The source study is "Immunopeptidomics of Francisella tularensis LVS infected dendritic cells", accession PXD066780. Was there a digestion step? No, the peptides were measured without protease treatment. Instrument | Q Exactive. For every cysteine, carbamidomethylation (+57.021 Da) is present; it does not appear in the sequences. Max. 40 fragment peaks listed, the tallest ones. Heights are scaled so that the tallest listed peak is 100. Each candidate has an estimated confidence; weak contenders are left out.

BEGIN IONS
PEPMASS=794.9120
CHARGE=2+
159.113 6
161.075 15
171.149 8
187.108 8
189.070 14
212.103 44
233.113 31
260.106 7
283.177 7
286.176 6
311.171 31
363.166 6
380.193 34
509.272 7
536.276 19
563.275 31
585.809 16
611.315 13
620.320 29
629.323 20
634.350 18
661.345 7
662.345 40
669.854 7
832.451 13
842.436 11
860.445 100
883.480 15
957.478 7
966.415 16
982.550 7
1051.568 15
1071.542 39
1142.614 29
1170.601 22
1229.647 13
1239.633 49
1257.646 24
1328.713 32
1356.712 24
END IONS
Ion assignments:
b(8): 860.45
b(12)-18: 1239.63
internal PN: 212.10
b(6): 662.35
b(10): 1071.54
a(13): 1328.71
y(2): 233.11
b(5): 563.28
internal PNV: 311.17
a(11): 1142.61
b(12)-18^2+: 620.32
b(13): 1356.71
b(12): 1257.65
b(11): 1170.60
b(12)^2+: 629.32
b(10)^2+: 536.28
a(6): 634.35
b(11)^2+: 585.81
a(2): 161.08
b(2): 189.07
a(8): 832.45
a(12): 1229.65
b(8)-18: 842.44
internal VS: 187.11
internal PTPNV: 509.27
b(13)-18^2+: 669.85
b(3): 260.11
internal VSV: 286.18
internal VS-28: 159.11
Sequence: GMAFRVPTPNVSVVD, 99%
Elemental formula: C70H113N19O21S
Theoretical neutral mass: 1587.8079 Da
Error: +1.0 ppm
Bond coverage: 9 of 14
Measured neutral mass: 1587.809 Da
Order not fixed by the main ion series: G1-M2, F4-R5, P7-T8, P9-N10, V14-D15